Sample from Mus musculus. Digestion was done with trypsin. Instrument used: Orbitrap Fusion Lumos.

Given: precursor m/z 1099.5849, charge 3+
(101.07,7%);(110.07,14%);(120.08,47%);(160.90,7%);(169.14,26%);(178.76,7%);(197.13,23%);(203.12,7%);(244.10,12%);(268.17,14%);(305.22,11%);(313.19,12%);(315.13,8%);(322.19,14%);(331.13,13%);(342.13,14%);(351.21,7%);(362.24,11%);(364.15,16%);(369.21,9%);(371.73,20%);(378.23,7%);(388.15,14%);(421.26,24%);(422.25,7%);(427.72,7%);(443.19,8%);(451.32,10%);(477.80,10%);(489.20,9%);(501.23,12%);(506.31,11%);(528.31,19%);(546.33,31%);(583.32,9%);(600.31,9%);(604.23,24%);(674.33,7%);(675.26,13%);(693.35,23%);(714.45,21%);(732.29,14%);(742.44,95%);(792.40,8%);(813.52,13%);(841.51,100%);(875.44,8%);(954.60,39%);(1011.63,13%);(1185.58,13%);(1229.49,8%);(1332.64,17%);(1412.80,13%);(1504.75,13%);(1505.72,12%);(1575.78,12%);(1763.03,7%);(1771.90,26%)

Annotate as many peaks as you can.
322.19: y2
693.35: y5
1185.58: y9
1332.64: y10
1504.75: y12
1575.78: y13
1771.90: y15
362.24: b1
546.33: b3
742.44: b5
841.51: b6
954.60: b7
1011.63: b8
1412.80: b12
528.31: b3-H2O
714.45: a5
813.52: a6
169.14: internal-PV-CO
197.13: internal-PV
244.10: internal-QD
268.17: internal-PVA
331.13: internal-SQD
369.21: internal-PVAT
388.15: internal-GSQD
101.07: immonium Q
110.07: immonium H
120.08: immonium F
305.22: intact tag

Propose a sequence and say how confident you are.
(+304.21)-GPSPVVLGSQDALPVATAFTEYVHAYFR
How sure: confident, 99%

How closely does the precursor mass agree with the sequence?
Theoretical m/z 1099.5807; mass error +3.8 ppm.

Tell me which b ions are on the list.
b1, b3, b5, b6, b7, b8 and b12.

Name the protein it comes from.
F-BAR domain only protein 1 (Fcho1, Q8K285), residues 598 to 625 (not unique: other genes encoding it, 1).